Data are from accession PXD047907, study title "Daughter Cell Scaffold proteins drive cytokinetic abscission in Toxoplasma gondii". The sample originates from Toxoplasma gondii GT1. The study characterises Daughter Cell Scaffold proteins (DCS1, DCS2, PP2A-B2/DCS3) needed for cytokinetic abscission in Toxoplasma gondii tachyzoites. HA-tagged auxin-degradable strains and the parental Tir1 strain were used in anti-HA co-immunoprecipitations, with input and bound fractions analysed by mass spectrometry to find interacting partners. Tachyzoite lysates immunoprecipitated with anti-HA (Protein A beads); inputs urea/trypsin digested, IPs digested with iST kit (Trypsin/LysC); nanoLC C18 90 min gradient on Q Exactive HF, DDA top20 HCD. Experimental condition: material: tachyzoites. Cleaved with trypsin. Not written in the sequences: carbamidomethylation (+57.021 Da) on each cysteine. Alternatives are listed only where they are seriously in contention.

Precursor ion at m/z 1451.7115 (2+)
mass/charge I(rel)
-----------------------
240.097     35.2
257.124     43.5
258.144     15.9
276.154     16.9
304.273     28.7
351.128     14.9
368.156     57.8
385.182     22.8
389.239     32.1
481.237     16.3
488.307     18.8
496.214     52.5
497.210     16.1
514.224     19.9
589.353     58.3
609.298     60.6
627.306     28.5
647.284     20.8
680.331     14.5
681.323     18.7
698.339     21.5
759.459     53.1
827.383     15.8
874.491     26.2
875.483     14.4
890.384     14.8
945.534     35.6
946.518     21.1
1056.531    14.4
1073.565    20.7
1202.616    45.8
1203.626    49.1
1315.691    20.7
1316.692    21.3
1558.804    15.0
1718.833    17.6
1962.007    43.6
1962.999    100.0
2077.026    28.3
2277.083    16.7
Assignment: EQQQLAENPFCELIEQADGITVIEK 0.99
Calculated monoisotopic mass: 2901.4066 Da; Bond coverage: 15 of 24; Organism: Toxoplasma gondii; Measured neutral mass: 2901.408 Da; Residues whose order the peaks leave open: E1-Q4, P9-L13, G19-I20, E24-K25
Marked peaks:
m/z 1962.999: y17 13C
m/z 609.298: b5-H2O
m/z 589.353: y5
m/z 368.156: b3-H2O
m/z 759.459: y7
m/z 496.214: b4-H2O
m/z 1203.626: y11 13C
m/z 1202.616: y11
m/z 1962.007: y17
m/z 257.124: internal QQ
m/z 945.534: y9
m/z 240.097: b2-H2O
m/z 389.239: y3
m/z 627.306: b5
m/z 874.491: y8
m/z 385.182: internal QQQ
m/z 698.339: b6
m/z 1316.692: y12 13C
m/z 647.284: internal PFCEL
m/z 1073.565: y10
m/z 1315.691: y12
m/z 514.224: b4
m/z 488.307: y4
m/z 681.323: b6-NH3
m/z 276.154: y2
m/z 258.144: y2-H2O
m/z 827.383: b7
m/z 680.331: b6-H2O